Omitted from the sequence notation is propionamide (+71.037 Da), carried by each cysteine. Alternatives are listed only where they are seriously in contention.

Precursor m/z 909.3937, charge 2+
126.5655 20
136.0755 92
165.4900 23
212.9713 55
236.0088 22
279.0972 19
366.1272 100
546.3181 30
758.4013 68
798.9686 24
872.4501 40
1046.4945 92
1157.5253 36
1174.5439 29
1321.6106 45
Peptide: SDYMFQCNPDGSAALK
Confidence: 90%
Modified residues: only the fixed ones; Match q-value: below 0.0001; Organism: Bos taurus; Measured neutral mass: 1816.773 Da
Annotated peaks:
m/z 136.08: immonium Y
m/z 279.10: DY internal
m/z 366.13: b3
m/z 546.32: y6
m/z 758.40: y8
m/z 872.45: y9
m/z 1046.49: y10
m/z 1157.53: y11-NH3
m/z 1174.54: y11
m/z 1321.61: y12

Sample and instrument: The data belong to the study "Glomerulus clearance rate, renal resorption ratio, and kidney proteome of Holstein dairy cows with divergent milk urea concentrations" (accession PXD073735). The sample was sourced from Bos taurus. The sample: strain: German Holstein; material: kidney cortex and medulla; medium: total mixed ration, 15% crude protein. Digested with trypsin. What were the spectra measured on? Q Exactive HF.